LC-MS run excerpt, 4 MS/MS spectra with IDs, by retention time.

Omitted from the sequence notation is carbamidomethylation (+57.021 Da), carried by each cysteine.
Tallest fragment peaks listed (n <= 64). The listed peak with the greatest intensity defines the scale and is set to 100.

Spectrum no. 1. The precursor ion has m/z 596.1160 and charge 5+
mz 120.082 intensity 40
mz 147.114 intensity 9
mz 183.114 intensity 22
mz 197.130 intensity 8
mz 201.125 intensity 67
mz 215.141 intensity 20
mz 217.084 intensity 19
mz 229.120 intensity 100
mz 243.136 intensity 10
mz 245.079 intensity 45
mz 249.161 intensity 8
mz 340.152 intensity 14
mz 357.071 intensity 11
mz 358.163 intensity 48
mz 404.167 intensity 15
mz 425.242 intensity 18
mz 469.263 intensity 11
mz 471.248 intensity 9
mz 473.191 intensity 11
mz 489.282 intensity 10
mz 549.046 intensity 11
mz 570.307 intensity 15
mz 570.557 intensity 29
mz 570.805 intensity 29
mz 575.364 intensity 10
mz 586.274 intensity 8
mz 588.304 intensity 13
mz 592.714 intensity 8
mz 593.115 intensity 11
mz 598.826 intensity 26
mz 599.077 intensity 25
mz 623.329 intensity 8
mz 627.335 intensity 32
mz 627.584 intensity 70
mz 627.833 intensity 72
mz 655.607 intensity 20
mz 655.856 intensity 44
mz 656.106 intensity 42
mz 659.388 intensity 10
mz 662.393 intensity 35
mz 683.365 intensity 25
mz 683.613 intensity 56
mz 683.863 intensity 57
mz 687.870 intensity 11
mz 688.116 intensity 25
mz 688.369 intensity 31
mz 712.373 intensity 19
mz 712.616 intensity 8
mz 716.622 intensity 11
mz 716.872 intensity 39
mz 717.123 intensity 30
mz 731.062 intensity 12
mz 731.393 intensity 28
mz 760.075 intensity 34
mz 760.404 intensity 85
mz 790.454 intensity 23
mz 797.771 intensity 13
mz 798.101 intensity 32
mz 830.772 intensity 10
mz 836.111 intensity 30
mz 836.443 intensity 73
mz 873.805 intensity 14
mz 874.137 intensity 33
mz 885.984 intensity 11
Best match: LDELDLSGNHLSAIRPGSFQGLMHLQK (90%)
Peak annotations: 147.114: y1; 623.329: y11^2; 731.062: y20^3; 760.075: y21^3; 797.771: y22^3; 836.111: y23^3; 873.805: y24^3; 229.120: b2; 358.163: b3; 471.248: b4; 586.274: b5; 340.152: b3-H2O; 201.125: a2; 592.714: p-NH3^5; 473.191: int(DELD); 120.082: immonium F; 731.393: y20^3 M+1; 760.404: y21^3 M+1; 798.101: y22^3 M+1; 836.443: y23^3 M+1; 874.137: y24^3 M+1

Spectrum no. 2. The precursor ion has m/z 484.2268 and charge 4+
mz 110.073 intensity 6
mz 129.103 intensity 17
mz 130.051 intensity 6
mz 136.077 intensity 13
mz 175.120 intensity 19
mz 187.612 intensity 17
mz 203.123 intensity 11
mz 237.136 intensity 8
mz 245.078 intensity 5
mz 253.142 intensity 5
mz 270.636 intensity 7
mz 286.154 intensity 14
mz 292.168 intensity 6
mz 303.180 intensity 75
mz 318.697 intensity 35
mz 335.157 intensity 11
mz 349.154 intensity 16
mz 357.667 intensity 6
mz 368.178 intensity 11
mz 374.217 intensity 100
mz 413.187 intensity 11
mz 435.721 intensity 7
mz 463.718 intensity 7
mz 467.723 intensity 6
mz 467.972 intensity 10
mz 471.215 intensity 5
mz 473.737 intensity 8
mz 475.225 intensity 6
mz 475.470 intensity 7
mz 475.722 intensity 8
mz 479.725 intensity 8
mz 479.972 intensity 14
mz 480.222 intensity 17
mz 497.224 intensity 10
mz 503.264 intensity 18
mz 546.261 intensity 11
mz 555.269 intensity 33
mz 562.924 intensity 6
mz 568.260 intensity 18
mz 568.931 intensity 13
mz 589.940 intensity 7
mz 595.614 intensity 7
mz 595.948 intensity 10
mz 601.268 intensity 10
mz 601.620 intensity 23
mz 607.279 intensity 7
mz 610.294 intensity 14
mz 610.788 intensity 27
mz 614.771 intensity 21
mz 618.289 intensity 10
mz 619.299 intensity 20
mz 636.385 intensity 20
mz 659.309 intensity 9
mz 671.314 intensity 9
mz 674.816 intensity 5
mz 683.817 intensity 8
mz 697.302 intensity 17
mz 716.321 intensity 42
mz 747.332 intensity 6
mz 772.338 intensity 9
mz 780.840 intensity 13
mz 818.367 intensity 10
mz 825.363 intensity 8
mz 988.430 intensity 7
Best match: MVHEAEQYKAEDEAQR (99%)
Peak annotations: 175.120: y1; 303.180: y2; 374.217: y3; 187.612: y3^2; 503.264: y4; 618.289: y5; 747.332: y6; 818.367: y7; 473.737: y8^2; 555.269: y9^2; 619.299: y10^2; 683.817: y11^2; 601.620: y15^3; 368.178: b3; 497.224: b4; 568.260: b5; 697.302: b6; 349.154: b6^2; 825.363: b7; 413.187: b7^2; 988.430: b8; 716.321: b12^2; 780.840: b13^2; 286.154: y2-NH3; 601.268: y5-NH3; 546.261: y9-H2O^2; 610.294: y10-H2O^2; 610.788: y10-NH3^2; 674.816: y11-H2O^2; 203.123: a2; 479.725: p-H2O^4; 479.972: p-NH3^4; 237.136: int(VH); 245.078: int(ED); 292.168: int(YK); 110.073: immonium H; 136.077: immonium Y; 480.222: p-NH3^4 M+1

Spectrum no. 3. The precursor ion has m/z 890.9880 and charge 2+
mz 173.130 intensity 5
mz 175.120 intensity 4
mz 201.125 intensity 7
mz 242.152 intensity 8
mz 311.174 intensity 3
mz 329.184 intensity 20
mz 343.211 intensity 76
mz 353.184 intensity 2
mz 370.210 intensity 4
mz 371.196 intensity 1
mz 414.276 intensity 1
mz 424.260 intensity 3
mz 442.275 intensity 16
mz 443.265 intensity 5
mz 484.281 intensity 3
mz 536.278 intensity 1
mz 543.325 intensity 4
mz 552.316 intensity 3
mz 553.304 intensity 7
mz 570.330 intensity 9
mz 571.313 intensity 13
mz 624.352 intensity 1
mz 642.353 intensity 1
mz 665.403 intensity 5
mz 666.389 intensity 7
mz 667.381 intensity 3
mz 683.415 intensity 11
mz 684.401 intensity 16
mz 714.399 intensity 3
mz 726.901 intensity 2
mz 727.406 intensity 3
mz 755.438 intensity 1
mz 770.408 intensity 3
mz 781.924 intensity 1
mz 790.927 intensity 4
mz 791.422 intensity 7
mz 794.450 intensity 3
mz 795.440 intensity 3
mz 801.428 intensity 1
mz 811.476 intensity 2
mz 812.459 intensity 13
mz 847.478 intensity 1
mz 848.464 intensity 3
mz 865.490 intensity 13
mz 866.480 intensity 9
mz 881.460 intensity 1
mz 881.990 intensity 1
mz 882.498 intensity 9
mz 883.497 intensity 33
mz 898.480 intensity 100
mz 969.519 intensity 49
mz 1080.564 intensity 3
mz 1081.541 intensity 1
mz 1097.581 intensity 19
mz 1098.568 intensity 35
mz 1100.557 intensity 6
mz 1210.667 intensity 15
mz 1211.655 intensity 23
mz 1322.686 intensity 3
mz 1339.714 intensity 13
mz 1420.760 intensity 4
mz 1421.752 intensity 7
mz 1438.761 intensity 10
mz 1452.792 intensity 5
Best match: SLQLQLQ[Deamidated]APSGNTVPAR (98%)
Peak annotations: 175.120: y1; 343.211: y3; 543.325: y5; 714.399: y7; 801.428: y8; 898.480: y9; 969.519: y10; 1098.568: y11; 1211.655: y12; 1339.714: y13; 1452.792: y14; 726.901: y14^2; 790.927: y15^2; 847.478: y16^2; 201.125: b2; 329.184: b3; 442.275: b4; 570.330: b5; 683.415: b6; 812.459: b7; 883.497: b8; 1438.761: b14; 881.460: y9-NH3; 1080.564: y11-H2O; 1081.541: y11-NH3; 1322.686: y13-NH3; 781.924: y15-H2O^2; 311.174: b3-H2O; 424.260: b4-H2O; 552.316: b5-H2O; 553.304: b5-NH3; 665.403: b6-H2O; 666.389: b6-NH3; 794.450: b7-H2O; 795.440: b7-NH3; 865.490: b8-H2O; 866.480: b8-NH3; 1420.760: b14-H2O; 1421.752: b14-NH3; 173.130: a2; 414.276: a4; 881.990: p-H2O^2; 242.152: int(LQ); 370.210: int(QLQ); 371.196: int(QLQ[Deamidated]); 484.281: int(LQLQ[Deamidated]); 791.422: y15^2 M+1

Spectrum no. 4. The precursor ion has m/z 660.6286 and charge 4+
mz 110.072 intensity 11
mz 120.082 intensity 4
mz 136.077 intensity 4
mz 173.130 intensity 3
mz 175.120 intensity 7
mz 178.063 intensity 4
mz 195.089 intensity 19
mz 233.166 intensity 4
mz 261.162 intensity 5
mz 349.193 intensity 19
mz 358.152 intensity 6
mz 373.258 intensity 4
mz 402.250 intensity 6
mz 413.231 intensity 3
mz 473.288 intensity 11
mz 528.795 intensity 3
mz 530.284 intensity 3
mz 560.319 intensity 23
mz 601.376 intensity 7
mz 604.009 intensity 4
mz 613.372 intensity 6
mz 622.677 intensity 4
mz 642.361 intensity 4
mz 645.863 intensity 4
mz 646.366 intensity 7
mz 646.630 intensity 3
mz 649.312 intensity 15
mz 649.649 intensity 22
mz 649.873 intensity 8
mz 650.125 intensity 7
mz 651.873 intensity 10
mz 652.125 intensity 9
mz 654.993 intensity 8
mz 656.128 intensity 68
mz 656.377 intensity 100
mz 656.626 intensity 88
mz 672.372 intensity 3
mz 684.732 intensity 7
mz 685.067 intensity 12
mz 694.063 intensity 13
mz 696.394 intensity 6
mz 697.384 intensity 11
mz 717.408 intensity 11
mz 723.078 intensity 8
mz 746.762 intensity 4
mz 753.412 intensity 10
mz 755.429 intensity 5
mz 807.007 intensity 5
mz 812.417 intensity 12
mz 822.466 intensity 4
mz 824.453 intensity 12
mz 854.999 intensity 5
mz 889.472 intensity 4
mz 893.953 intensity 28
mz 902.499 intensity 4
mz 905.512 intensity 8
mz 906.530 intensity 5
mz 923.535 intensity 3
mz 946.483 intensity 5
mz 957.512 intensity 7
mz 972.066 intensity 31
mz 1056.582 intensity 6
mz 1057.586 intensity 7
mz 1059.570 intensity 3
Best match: NIRYVALTSLLRLVQSDHSAVQR (90%)
Peak annotations: 175.120: y1; 402.250: y3; 473.288: y4; 560.319: y5; 697.384: y6; 349.193: y6^2; 812.417: y7; 905.512: y16^2; 604.009: y16^3; 646.366: b5; 717.408: b6; 807.007: b14^2; 972.066: b17^2; 694.063: b18^3; 723.078: b19^3; 746.762: b20^3; 822.466: b22^3; 530.284: b4-NH3; 656.128: p-H2O^4; 656.377: p-NH3^4; 110.072: immonium H; 136.077: immonium Y; 656.626: p-NH3^4 M+1

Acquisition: The sample was taken from Homo sapiens. Digestion protease: trypsin. The peptide ions were fragmented by HCD.